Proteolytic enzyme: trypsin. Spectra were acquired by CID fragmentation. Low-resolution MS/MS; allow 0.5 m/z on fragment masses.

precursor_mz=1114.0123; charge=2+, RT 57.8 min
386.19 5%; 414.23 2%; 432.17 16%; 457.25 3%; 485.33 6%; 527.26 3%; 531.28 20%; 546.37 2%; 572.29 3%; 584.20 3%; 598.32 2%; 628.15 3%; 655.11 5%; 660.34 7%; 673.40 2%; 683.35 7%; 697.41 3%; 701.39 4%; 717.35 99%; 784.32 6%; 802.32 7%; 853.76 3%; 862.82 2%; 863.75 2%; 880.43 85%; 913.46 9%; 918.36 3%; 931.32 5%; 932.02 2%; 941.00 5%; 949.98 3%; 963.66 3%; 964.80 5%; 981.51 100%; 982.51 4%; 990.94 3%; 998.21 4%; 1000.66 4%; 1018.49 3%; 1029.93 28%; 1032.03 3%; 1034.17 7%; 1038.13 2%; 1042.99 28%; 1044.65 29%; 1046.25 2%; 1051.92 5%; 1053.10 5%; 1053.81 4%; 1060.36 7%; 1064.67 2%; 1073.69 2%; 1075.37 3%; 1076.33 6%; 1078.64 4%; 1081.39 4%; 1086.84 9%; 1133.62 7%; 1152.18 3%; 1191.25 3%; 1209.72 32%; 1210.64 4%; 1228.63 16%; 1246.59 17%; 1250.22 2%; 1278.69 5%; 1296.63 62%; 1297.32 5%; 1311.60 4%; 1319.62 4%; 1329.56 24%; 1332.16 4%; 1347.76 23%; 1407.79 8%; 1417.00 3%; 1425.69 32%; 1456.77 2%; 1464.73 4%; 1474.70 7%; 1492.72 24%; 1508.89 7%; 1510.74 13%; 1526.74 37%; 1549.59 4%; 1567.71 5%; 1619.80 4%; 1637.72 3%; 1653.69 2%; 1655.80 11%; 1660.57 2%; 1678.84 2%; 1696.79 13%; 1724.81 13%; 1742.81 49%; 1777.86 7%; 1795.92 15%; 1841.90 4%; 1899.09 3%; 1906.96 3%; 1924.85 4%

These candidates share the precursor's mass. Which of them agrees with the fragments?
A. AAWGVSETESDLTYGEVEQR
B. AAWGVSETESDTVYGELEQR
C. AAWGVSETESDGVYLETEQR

It's A: AAWGVSETESDLTYGEVEQR. Matched b and y ions per candidate: 32 for A, 22 for B and 22 for C.

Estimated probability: 0.99
Ion assignments: {"y3": 432.17, "y4": 531.28, "y5": 660.34, "y6": 717.35, "y7": 880.43, "y8": 981.51, "y10": 1209.72, "y11": 1296.63, "y12": 1425.69, "y13": 1526.74, "y14": 1655.80, "y15": 1742.81, "y16": 1841.90, "y17^2+": 949.98, "y18^2+": 1042.99, "y19^2+": 1078.64, "b4": 386.19, "b5": 485.33, "b6": 572.29, "b7": 701.39, "b8": 802.32, "b10": 1018.49, "b11": 1133.62, "b12": 1246.59, "b13": 1347.76, "b14": 1510.74, "b15": 1567.71, "b16": 1696.79, "b17": 1795.92, "b18": 1924.85, "y3-H2O": 414.23, "y11-H2O": 1278.69, "y14-H2O": 1637.72, "y15-H2O": 1724.81, "b7-H2O": 683.35, "b8-H2O": 784.32, "b9-H2O": 913.46, "b12-H2O": 1228.63, "b13-H2O": 1329.56, "b14-H2O": 1492.72, "b16-H2O": 1678.84, "b17-H2O": 1777.86, "b18-H2O": 1906.96, "a5": 457.25, "a7": 673.40, "a13": 1319.62, "y8 13C": 982.51, "y10 13C": 1210.64}